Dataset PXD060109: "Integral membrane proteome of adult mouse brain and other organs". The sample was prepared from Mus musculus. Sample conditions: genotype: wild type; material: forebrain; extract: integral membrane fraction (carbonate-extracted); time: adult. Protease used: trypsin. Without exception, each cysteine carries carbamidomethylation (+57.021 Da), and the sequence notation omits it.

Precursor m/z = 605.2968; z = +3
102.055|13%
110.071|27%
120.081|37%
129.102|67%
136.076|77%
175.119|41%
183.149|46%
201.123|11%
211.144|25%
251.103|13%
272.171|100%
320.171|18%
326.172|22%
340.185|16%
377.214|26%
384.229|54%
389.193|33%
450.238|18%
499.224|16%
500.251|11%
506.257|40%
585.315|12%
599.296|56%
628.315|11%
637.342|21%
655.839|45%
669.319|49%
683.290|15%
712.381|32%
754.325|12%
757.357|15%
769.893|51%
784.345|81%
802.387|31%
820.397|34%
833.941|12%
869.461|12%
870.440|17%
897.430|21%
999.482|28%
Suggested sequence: YFLHTSAPLDYETTR (confidence 99%)
Molecular formula: C83H120N20O26; Intensity explained: 49%; Bond coverage: 7 of 14; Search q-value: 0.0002; Protein match: Protocadherin 7 (Pcdh7, A0A0A6YY83); Location: 485-499; Organism: Mus musculus; Measured neutral mass: 1812.869 Da; Order not shown by the fragments: Y1-A7
Ion assignments: y1 at 175.119 | y3 at 377.214 | y4 at 506.257 | y5 at 669.319 | y6 at 784.345 | y7 at 897.430 | b7 at 820.397 | b7-H2O at 802.387 | p-H2O^3+ at 599.296 | int(PL-CO) at 183.149 | int(PL) at 211.144 | int(PLD) at 326.172 | imm E at 102.055 | imm H at 110.071 | imm F at 120.081 | imm Y at 136.076